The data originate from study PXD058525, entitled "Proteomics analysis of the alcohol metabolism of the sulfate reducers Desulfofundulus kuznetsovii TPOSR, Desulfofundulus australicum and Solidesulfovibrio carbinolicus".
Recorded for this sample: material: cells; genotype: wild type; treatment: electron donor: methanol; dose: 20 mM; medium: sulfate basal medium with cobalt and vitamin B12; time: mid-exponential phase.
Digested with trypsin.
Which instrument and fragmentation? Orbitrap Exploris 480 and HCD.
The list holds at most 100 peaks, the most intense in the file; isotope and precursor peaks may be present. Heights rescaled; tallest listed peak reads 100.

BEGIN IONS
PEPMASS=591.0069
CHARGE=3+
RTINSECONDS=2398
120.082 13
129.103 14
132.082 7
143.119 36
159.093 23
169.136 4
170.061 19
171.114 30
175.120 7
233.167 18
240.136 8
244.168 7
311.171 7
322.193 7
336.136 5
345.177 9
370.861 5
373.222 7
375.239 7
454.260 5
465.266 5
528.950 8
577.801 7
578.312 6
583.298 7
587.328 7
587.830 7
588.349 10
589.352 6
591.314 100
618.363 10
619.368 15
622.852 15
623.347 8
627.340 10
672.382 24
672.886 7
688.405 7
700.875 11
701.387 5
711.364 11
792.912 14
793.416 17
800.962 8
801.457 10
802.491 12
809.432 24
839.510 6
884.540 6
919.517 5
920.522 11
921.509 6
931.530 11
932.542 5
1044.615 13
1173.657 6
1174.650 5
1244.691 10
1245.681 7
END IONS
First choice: AVASVVAELETLAKP[Oxidation]TR
Chance of being right: 0.40
Other candidates: none
Observed mass: 1769.999 Da
Fragment matches: 175.120 y1; 588.349 y5; 802.491 y7; 931.530 y8; 1044.615 y9; 1173.657 y10; 587.328 y10++; 1244.691 y11; 622.852 y11++; 672.382 y12++; 800.962 y15++; 171.114 b2; 311.171 b4-H2O; 143.119 a2; 587.830 y10++ isotope; 589.352 y5 isotope; 672.886 y12++ isotope; 801.457 y15++ isotope